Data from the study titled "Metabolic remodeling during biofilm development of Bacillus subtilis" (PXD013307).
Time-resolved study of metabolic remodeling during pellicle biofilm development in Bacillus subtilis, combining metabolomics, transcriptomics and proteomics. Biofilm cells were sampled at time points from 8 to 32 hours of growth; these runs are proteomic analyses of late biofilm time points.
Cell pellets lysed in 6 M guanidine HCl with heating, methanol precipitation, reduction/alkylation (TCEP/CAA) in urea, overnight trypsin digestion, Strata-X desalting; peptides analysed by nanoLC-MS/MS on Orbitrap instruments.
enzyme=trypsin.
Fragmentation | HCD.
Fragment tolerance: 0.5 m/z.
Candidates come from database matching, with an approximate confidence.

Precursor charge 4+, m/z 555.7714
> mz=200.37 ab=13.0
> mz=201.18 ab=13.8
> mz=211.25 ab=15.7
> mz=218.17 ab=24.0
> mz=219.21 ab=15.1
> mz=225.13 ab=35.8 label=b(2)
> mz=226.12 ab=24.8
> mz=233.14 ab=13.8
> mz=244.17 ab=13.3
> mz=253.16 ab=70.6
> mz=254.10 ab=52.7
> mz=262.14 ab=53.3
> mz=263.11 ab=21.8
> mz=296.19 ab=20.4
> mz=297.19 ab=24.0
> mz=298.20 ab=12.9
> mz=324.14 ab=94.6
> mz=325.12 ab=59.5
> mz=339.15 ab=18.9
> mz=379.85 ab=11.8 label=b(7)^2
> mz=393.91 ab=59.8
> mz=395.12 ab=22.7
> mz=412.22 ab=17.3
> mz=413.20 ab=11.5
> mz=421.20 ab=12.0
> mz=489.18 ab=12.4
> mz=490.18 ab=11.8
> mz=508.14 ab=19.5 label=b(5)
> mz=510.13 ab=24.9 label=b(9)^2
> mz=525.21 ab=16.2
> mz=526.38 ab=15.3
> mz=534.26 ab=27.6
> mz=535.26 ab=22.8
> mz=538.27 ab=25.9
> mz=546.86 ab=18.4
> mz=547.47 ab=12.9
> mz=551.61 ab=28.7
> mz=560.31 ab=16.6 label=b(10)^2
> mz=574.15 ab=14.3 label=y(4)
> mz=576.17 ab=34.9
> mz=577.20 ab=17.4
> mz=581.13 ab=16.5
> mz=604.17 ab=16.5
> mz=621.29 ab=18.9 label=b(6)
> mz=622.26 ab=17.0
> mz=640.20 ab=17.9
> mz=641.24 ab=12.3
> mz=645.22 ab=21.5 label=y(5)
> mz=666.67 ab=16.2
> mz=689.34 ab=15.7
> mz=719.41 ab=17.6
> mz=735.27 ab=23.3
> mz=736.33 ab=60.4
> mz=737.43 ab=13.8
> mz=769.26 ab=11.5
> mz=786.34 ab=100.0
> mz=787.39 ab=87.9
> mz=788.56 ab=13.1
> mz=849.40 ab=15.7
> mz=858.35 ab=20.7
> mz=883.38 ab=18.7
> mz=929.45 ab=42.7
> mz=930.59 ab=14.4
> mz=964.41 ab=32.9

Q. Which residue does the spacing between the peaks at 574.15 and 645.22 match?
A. The gap is 71.07, which matches alanine (A), residue mass 71.04.

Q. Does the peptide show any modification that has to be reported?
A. Yes (oxidation on M17).

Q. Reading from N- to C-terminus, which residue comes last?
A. That is arginine (R).

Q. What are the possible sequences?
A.
- SHGLLLHPYTVNNEADM(+15.99)HR (99%)